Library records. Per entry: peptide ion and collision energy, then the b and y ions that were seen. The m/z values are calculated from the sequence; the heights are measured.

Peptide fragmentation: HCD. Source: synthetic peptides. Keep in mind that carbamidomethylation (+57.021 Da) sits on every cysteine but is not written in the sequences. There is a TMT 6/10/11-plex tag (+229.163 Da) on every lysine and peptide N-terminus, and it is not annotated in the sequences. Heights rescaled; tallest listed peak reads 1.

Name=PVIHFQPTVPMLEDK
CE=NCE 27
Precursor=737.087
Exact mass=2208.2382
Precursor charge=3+
m/z,Abund,Ion
338.7208,0.10,b4(2+)
376.2757,0.13,y1
412.2550,0.13,b5(2+)
476.2843,0.81,b6(2+)
481.2649,0.52,y6(2+)
491.3027,0.06,y2
524.8107,0.03,b7(2+)
530.7991,0.06,y7(2+)
539.3754,0.03,b3
575.3345,0.23,b8(2+)
620.3453,0.13,y3
624.8687,0.55,b9(2+)
629.8494,0.23,y9(2+)
676.4344,0.10,b4
733.4293,0.10,y4
738.9153,0.06,b11(2+)
795.4574,0.03,b12(2+)
823.5027,0.10,b5
864.4698,0.03,y5
951.5613,0.23,b6
961.5226,1.00,y6
1060.5909,0.06,y7
1248.7302,0.10,b9
1258.6914,0.16,y9

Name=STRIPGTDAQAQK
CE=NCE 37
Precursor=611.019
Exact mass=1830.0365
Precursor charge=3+
m/z,Abund,Ion
287.6791,0.17,b3(2+)
344.2212,0.03,b4(2+)
376.2757,0.25,y1
418.2499,0.03,b2
504.3343,0.22,y2
529.2956,1.00,b8(2+)
564.8141,0.08,b9(2+)
572.8116,0.03,y9(2+)
574.3510,0.06,b3
575.3714,0.36,y3
628.8434,0.22,b10(2+)
629.3536,0.17,y10(2+)
664.3620,0.11,b11(2+)
687.4351,0.03,b4
703.4300,0.11,y4
728.3913,0.08,b12(2+)
774.4671,0.36,y5
889.4941,0.03,y6
1057.5840,0.11,b8
1128.6211,0.03,b9
1144.6160,0.08,y9
1256.6797,0.03,b10
1257.7001,0.03,y10
1327.7168,0.03,b11

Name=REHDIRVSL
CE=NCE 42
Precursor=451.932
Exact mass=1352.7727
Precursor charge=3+
m/z,Abund,Ion
110.0706,0.46,immonium H
132.1019,0.15,y1
193.6393,0.14,b1(2+)
219.1339,0.12,y2
258.1606,0.09,b2(2+)
326.6901,0.13,b3(2+)
384.2035,1.00,b4(2+)
386.2713,0.04,b1
420.2403,0.03,y7(2+)
440.7455,0.16,b5(2+)
474.3035,0.41,y4
515.3139,0.03,b2
587.3875,0.36,y5
652.3728,0.01,b3
702.4145,0.13,y6
767.3998,0.03,b4
839.4734,0.03,y7
880.4838,0.03,b5
968.5160,0.01,y8

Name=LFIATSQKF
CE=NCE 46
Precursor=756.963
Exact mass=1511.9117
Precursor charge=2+
m/z,Abund,Ion
343.2543,1.00,b1
490.3227,0.96,b2
523.3442,0.18,y2
603.4067,0.40,b3
651.4027,0.07,y3
674.4438,0.27,b4
738.4348,0.11,y4
775.4915,0.07,b5
839.4824,0.10,y5
862.5236,0.03,b6
910.5195,0.11,y6
990.5822,0.01,b7
1023.6036,0.05,y7
1170.6720,0.02,y8

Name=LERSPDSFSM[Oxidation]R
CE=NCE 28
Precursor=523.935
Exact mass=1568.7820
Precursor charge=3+
m/z,Abund,Ion
175.1190,0.11,y1
314.7026,0.17,b3(2+)
343.2543,0.02,b1
358.2186,0.13,b4(2+)
409.1864,0.02,y3
428.1869,0.06,y7(2+)
464.2585,1.00,b6(2+)
471.7029,0.01,y8(2+)
472.2969,0.04,b2
507.7745,0.03,b7(2+)
549.7535,0.05,y9(2+)
556.2548,0.02,y4
581.3087,0.04,b8(2+)
614.2748,0.01,y10(2+)
624.8247,0.06,b9(2+)
643.2868,0.14,y5
698.3424,0.07,b10(2+)
855.3665,0.03,y7

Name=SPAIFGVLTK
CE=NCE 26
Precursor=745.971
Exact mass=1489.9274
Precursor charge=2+
m/z,Abund,Ion
317.2022,1.00,b1
376.2757,0.25,y1
477.3234,0.27,y2
485.2921,0.13,b3
587.8735,0.31,y9(2+)
590.4075,0.27,y3
598.3762,0.44,b4
689.4759,0.09,y4
802.4661,0.10,b6
893.5658,0.48,y6
901.5345,0.24,b7
1006.6498,0.10,y7
1014.6185,0.17,b8
1077.6869,0.03,y8
1115.6663,0.10,b9
1174.7397,0.84,y9

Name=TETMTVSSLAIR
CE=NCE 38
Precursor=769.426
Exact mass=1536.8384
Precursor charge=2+
m/z,Abund,Ion
175.1190,1.00,y1
288.2030,0.11,y2
331.2179,0.18,b1
460.2605,0.29,b2
472.3242,0.09,y4
489.2761,0.08,y9(2+)
559.3562,0.08,y5
561.3082,0.18,b3
646.3882,0.19,y6
692.3486,0.25,b4
793.3963,0.36,b5
846.5043,0.12,y8
892.4647,0.18,b6
977.5448,0.22,y9
979.4968,0.12,b7
1066.5288,0.20,b8
1078.5925,0.29,y10
1207.6351,0.25,y11
1250.6500,0.13,b10
1363.7340,0.10,b11

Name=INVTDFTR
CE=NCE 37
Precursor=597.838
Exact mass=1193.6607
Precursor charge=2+
m/z,Abund,Ion
175.1190,0.38,y1
276.1666,0.05,y2
343.2543,0.22,b1
423.2350,0.90,y3
457.2972,0.30,b2
538.2620,0.05,y4
556.3656,0.21,b3
639.3097,0.08,y5
657.4133,0.12,b4
738.3781,0.07,y6
772.4402,1.00,b5
852.4210,0.29,y7
919.5087,0.14,b6
1020.5563,0.12,b7

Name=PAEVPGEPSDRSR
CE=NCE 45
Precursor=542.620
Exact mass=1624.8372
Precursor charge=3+
m/z,Abund,Ion
175.1190,0.14,y1
209.6297,0.18,y3(2+)
262.1510,0.14,y2
267.1432,0.02,y4(2+)
310.6592,0.01,y5(2+)
327.2230,0.01,b1
359.1855,0.27,y6(2+)
398.2601,0.29,b2
418.2521,0.11,y3
500.7440,0.10,y9(2+)
527.3027,1.00,b3
550.2782,0.02,y10(2+)
620.3110,0.02,y5
626.3711,0.27,b4
717.3638,0.05,y6
723.4238,0.02,b5
780.4453,0.06,b6
903.4279,0.02,y8
909.4879,0.02,b7
1000.4807,0.04,y9